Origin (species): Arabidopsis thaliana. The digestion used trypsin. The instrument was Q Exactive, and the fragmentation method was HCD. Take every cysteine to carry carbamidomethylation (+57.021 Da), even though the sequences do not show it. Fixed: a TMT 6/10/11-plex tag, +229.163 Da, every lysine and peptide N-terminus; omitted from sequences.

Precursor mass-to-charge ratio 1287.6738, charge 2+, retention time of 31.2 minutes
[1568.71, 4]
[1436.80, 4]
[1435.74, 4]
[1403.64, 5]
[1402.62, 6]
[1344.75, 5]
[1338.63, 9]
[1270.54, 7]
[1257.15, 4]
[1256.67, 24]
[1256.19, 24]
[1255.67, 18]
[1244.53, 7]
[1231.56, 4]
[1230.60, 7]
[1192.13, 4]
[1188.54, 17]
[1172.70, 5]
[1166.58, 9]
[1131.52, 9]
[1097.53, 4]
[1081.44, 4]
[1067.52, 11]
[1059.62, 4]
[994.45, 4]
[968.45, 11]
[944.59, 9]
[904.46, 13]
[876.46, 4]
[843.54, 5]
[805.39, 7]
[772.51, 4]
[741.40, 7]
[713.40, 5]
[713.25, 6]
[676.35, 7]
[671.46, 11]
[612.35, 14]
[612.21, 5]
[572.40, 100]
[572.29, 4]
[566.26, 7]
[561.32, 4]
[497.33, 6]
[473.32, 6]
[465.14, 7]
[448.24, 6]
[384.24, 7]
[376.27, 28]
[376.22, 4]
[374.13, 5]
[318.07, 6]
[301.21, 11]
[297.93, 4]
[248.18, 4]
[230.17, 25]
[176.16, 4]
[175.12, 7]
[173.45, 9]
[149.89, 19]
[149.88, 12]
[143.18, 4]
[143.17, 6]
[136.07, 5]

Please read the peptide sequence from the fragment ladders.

At charge 2+, a precursor m/z of 1287.6738 gives a neutral mass of 2573.333 Da.

From a start of water plus a proton (19.018), the y ions read from the C-terminal end:
y1 376.27: +357.25 = K(+229.16)
y3 572.40: +196.13 = a gap that fits P + V (order open)
y4 671.46: +99.06 = V
y5 772.51: +101.05 = T
y6 843.54: +71.03 = A
y7 944.59: +101.05 = T
y8 1059.62: +115.03 = D
y9 1172.70: +113.08 = L/I
y11 1344.75: +172.05 = a gap that fits D + G (order open)
Mass difference, last y ion to MH+: 1229.59 = an unassigned stretch

b-ion series, N-terminus onward, starting at 1.007 (a proton):
b1 301.21: +300.20 = A with the terminal +229.16
b2 448.24: +147.03 = M(+15.99)
b3 561.32: +113.08 = L/I
b4 676.35: +115.03 = D
b5 805.39: +129.04 = E
b6 968.45: +163.06 = Y
b7 1131.52: +163.07 = Y
b8 1230.60: +99.08 = V

So far the sequence reads AM[+15.9949]LDEYYV[gap 172.05]LDTATV[gap 196.13]K, with masses in place of the unread parts. L = Leu or Ile.

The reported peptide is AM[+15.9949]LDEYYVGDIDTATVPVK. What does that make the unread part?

172.05 = GD (calculated 172.048)
196.13 = PV (calculated 196.121)
The whole peptide comes to 2573.334 Da, against 2573.333 measured.

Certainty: 0.99
Labelled peaks:
m/z 136.07: imm. Y
m/z 230.17: whole tag
m/z 301.21: b1
m/z 376.27: y1
m/z 384.24: b2-CH4SO
m/z 448.24: b2
m/z 497.33: b3-CH4SO
m/z 561.32: b3
m/z 572.40: y3
m/z 612.35: b4-CH4SO
m/z 671.46: y4
m/z 676.35: b4
m/z 713.40: y12-H2O 2+
m/z 741.40: b5-CH4SO
m/z 772.51: y5
m/z 805.39: b5
m/z 843.54: y6
m/z 876.46: y14-H2O 2+
m/z 904.46: b6-CH4SO
m/z 944.59: y7
m/z 968.45: b6
m/z 1059.62: y8
m/z 1067.52: b7-CH4SO
m/z 1131.52: b7
m/z 1166.58: b8-CH4SO
m/z 1172.70: y9
m/z 1230.60: b8
m/z 1255.67: p-CH4SO 2+
m/z 1338.63: b10-CH4SO
m/z 1344.75: y11
m/z 1402.62: b10